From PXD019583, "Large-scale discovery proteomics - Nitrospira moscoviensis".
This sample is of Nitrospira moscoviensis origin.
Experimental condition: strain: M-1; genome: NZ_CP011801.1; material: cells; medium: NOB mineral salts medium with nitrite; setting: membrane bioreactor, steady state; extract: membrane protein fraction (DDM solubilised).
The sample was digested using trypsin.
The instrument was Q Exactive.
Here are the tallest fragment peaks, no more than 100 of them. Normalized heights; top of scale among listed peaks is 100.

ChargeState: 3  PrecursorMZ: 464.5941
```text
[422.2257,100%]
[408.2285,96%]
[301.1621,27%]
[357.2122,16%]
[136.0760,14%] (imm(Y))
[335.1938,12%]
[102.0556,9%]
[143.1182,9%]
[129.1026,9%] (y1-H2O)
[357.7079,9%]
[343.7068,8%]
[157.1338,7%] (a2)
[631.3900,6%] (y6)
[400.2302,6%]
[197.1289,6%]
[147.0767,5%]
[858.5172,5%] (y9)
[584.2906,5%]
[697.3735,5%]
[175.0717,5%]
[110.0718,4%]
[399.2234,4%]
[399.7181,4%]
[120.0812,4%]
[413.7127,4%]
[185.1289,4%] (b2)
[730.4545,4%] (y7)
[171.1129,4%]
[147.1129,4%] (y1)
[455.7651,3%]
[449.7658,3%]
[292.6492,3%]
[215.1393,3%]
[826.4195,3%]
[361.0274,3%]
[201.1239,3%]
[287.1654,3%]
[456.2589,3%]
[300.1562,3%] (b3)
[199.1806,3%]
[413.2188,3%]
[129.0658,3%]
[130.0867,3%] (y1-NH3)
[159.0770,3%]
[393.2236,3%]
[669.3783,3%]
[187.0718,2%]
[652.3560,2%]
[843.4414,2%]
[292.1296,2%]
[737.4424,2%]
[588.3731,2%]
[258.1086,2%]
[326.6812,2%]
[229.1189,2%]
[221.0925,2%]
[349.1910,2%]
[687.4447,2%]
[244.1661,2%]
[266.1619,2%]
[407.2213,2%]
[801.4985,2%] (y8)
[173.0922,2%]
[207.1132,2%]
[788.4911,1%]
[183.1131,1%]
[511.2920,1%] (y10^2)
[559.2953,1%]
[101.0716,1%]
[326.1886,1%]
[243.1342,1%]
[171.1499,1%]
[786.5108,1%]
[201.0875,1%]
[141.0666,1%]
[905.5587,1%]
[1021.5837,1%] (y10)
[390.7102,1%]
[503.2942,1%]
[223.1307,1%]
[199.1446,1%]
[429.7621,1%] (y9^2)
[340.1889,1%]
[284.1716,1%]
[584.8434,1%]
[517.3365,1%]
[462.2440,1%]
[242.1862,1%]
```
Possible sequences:
- LADAYGAVGLRASK	90%
Chemical formula: C61H102N18O19; Mass error: +2.6 ppm; Bond coverage: 8 of 13; Protein: Acetolactate synthase (ilvI, A0A0K2G8J7); Position in protein: 506-519; Taxon: Nitrospira moscoviensis; Measured neutral mass: 1390.760 Da; Stretches of unproven order: L1-A2, G9-S13